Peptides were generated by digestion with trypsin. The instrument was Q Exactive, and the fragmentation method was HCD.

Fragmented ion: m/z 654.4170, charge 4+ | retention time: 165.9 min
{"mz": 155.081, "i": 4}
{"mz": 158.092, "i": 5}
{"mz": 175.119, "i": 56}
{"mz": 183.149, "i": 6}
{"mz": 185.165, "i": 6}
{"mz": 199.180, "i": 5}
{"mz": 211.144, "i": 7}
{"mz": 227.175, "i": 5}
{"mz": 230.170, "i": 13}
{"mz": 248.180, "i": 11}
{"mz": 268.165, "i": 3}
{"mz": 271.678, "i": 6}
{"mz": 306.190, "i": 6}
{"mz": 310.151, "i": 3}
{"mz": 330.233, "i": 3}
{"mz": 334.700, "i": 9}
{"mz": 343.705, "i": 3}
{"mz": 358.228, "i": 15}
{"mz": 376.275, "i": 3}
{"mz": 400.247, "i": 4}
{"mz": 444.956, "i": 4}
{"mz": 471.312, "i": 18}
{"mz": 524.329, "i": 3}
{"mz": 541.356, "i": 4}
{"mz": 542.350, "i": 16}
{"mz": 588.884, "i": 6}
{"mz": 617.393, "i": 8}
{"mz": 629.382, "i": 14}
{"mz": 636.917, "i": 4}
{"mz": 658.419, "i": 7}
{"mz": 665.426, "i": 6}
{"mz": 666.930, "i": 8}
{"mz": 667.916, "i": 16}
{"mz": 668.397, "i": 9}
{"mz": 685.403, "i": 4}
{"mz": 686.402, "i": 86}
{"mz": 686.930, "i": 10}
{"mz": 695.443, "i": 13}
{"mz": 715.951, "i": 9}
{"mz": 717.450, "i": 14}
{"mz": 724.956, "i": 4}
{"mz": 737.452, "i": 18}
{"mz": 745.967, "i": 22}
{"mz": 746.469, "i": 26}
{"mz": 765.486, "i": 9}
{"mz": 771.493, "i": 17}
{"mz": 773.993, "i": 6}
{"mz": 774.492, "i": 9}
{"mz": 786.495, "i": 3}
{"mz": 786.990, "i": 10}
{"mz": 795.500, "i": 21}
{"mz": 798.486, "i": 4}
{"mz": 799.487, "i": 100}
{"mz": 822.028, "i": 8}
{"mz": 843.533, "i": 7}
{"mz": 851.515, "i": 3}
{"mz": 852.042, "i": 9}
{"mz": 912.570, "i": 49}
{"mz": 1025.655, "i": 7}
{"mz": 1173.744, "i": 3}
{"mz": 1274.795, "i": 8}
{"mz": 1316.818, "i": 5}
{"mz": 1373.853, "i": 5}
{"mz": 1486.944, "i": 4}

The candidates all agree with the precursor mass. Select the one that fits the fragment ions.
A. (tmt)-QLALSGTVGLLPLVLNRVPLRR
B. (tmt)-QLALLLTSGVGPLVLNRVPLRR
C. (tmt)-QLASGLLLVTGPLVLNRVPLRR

It is C, (tmt)-QLASGLLLVTGPLVLNRVPLRR.

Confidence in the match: 0.99
Assignments: 155.081 is internal GP, 158.092 is y1-NH3, 175.119 is y1, 183.149 is internal PL-CO, 199.180 is internal LL-CO, 211.144 is internal PL, 227.175 is internal LL, 230.170 is cleaved tag, 268.165 is internal GPL, 330.233 is a1, 358.228 is b1, 444.956 is y11³⁺, 471.312 is b2, 541.356 is y4, 542.350 is b3, 629.382 is b4, 658.419 is y11-NH3²⁺, 666.930 is y11²⁺, 668.397 is b5-H2O, 686.402 is b5, 686.930 is y12-NH3²⁺, 695.443 is y12²⁺, 737.452 is y13-NH3²⁺, 745.967 is y13²⁺, 746.469 is y13²⁺ iso1, 771.493 is a6, 786.495 is y14-H2O²⁺, 786.990 is y14-NH3²⁺, 795.500 is y14²⁺, 799.487 is b6, 843.533 is y15-NH3²⁺, 852.042 is y15²⁺, 912.570 is b7, 1025.655 is b8